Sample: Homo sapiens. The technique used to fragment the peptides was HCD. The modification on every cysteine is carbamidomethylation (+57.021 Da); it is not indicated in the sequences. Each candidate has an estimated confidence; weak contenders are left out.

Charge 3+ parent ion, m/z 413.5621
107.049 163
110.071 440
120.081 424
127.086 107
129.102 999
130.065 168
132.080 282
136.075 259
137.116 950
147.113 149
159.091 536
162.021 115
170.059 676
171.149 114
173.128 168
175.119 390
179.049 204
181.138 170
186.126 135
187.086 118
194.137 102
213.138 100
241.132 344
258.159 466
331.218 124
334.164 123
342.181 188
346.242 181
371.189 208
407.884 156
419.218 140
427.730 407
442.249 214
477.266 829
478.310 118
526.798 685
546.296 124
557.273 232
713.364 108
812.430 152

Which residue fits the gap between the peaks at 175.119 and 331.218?
It works out to 156.099, which fits arginine (R) (residue mass 156.101).

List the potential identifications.
  WVVLGHSERR, probability 99%

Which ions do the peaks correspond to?
175.119: y1 | 331.218: y2 | 371.189: y6^2+ | 427.730: y7^2+ | 477.266: y8^2+ | 526.798: y9^2+ | 442.249: y3-H2O | 334.164: y5-NH3^2+ | 419.218: y7-NH3^2+ | 258.159: a2 | 407.884: p-NH3^3+ | 110.071: imm H | 159.091: imm W